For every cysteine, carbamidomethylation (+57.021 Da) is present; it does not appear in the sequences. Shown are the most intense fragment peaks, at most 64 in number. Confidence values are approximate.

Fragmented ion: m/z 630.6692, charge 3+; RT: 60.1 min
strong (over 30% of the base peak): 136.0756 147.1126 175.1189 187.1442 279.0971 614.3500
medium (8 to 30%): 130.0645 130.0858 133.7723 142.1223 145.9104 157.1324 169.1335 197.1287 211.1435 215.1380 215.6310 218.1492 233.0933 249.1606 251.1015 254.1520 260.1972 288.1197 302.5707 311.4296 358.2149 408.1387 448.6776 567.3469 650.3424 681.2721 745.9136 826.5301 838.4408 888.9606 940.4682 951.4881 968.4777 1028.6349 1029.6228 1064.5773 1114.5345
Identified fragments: 130.0858 y1-NH3; 147.1126 y1; 187.1442 y3++; 197.1287 b2-H2O; 215.1380 b2; 254.1520 b3-H2O; 260.1972 y2; 288.1197 internal TGE; 567.3469 internal PKDII; 826.5301 y7; 838.4408 y15++; 888.9606 y16++; 1028.6349 y9
Assignment: LTGEMSGWTTPKDIILK
Probability correct: 90%
PTMs: none
Error: -5.8 ppm
Explained intensity: 27%
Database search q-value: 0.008
Protein match: Aconitate hydratase, mitochondrial (ASPBRDRAFT_40905, A0A1L9UNG2)
Position in protein: 215-231
Taxon: Aspergillus brasiliensis
Precursor neutral mass: 1888.986 Da

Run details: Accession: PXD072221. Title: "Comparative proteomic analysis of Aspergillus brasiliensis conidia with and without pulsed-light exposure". The sample was prepared from Aspergillus brasiliensis CBS 101740. The proteins underwent trypsin digestion. The experiment used Q Exactive HF as its mass spectrometer.